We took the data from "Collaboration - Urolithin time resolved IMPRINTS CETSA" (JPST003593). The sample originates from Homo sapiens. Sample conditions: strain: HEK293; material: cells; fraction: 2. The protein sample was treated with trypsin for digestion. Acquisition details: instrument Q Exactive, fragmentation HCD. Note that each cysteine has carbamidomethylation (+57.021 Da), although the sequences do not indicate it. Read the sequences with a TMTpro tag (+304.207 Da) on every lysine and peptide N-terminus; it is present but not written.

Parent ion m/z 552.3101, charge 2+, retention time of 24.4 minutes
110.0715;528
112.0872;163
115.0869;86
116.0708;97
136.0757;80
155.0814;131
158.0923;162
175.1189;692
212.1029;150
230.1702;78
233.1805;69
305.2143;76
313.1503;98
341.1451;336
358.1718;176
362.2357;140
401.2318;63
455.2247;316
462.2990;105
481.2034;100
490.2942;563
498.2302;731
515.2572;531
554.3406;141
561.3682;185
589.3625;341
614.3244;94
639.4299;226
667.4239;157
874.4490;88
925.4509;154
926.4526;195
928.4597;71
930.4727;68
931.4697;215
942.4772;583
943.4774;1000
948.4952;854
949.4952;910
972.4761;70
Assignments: R-NH3 immonium = 112.09; y1-NH3 = 158.09; y1 = 175.12; int(PGG) = 212.10; whole tag = 305.21; int(PGGE) = 341.15; b1 = 362.24; a2 = 462.30; b2 = 490.29; y5-NH3 = 498.23; y5 = 515.26; a3 = 561.37; b3 = 589.36; y6 = 614.32
Best match: GQVPGGER
Confidence in the match: fairly confident, 95%
Elemental formula: C40[13C]7H79N13[15N]2O15
Calculated monoisotopic mass: 1102.6056 Da
Precursor error: +0.1 ppm
Bond coverage: 4 of 7
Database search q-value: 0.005
Species: Homo sapiens
Measured neutral mass: 1102.606 Da
Stretches of unproven order: P4-E7